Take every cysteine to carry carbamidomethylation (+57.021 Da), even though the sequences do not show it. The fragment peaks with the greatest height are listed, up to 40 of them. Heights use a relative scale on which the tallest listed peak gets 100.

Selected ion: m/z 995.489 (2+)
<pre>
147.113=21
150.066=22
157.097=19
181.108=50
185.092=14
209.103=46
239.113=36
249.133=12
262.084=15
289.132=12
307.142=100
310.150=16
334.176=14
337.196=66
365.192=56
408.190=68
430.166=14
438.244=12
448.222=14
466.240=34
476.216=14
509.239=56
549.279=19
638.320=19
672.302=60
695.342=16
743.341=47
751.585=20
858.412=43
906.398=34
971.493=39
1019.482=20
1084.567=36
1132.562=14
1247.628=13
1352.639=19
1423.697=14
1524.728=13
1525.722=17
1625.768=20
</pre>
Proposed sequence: GVAHTTAGYLLYAYTTCK
P(correct): 0.99
Other possibilities: none in contention
Explained intensity: 92%
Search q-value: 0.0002
Observed mass: 1988.963 Da
Order not fixed by the main ion series: G1-V2, A3-H4
Peak identities: 307.14 y2, 408.19 y3, 337.20 a4, 672.30 y5, 365.19 b4, 509.24 y4, 181.11 internal-AH-CO, 743.34 y6, 209.10 internal-AH, 858.41 b9, 971.49 b10, 239.11 internal-HT, 1084.57 b11, 906.40 y7, 466.24 b5, 147.11 y1, 1625.77 y14, 1019.48 y8, 157.10 b2, 1352.64 y11, 549.28 b6-H2O, 638.32 b7, 1525.72 y13 isotope, 310.15 internal-AHT, 695.34 b8, 262.08 internal-TC, 334.18 internal-GYL, 1423.70 y12, 1132.56 y9, 448.22 b5-H2O, 1524.73 y13, 1247.63 b12, 289.13 y2-H2O, 438.24 a5

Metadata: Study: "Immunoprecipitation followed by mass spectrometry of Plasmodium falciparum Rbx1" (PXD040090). The sample analysed here came from Plasmodium falciparum 3D7. Interaction partners of the Plasmodium falciparum RING-box protein Rbx1 were identified by Myc-Trap immunoprecipitation from parasites episomally expressing myc-tagged PfRbx1. Wild type D10 parasites processed the same way served as the control, with three experiments each. Experimental condition: genotype: episomal PfRbx1-myc expression; treatment: Myc-Trap immunoprecipitation; extract: anti-Myc immunoprecipitate eluate. Digestion of the proteins employed trypsin. Acquisition details: instrument Q Exactive HF, fragmentation HCD.